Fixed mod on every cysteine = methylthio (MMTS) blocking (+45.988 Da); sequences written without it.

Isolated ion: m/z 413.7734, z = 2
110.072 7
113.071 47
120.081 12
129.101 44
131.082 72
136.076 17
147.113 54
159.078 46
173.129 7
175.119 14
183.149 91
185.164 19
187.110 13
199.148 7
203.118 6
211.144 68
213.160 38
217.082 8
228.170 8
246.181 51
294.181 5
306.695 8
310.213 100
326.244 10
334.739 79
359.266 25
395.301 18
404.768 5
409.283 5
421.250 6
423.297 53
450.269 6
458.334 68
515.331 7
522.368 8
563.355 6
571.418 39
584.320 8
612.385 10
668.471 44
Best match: GTPIVIVK
Estimated confidence: 99%
Elemental formula: C39H71N9O10
Theoretical neutral mass: 825.5324 Da
Precursor mass error: -0.2 ppm
Backbone bonds with an ion: 6 of 7
Order not shown by the fragments: G1-T2
Fragment matches: y1 at 147.113 | y2 at 246.181 | y3 at 359.266 | y4 at 458.334 | y5 at 571.418 | y6 at 668.471 | y6(2+) at 334.739 | b2 at 159.078 | y1-H2O at 129.101 | y2-H2O at 228.170 | b5-H2O at 450.269 | b6-H2O at 563.355 | a2 at 131.082 | precursor-H2O(2+) at 404.768 | internal PI-CO at 183.149 | internal IV-CO at 185.164 | internal PI at 211.144 | internal IV at 213.160 | internal PIV at 310.213 | internal IVI at 326.244 | internal PIVI at 423.297 | internal PIVIV at 522.368

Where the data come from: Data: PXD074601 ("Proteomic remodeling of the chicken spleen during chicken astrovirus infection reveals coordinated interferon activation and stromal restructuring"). The biological material was derived from Gallus gallus. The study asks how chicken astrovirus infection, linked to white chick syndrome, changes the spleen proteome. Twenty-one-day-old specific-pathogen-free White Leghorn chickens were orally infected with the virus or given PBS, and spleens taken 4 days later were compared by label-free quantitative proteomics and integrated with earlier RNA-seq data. Spleen homogenized in SDS buffer, FASP digestion with trypsin/LysC after TCEP reduction and MMTS alkylation; nanoAcquity UPLC RP-18 160 min gradient, Q Exactive, data-dependent top-12 MS/MS, label-free quantification. The sample: strain: specific-pathogen-free White Leghorn; material: spleen; time: 4 days post-infection. Proteins were cut into peptides with trypsin. What were the spectra measured on? Q Exactive.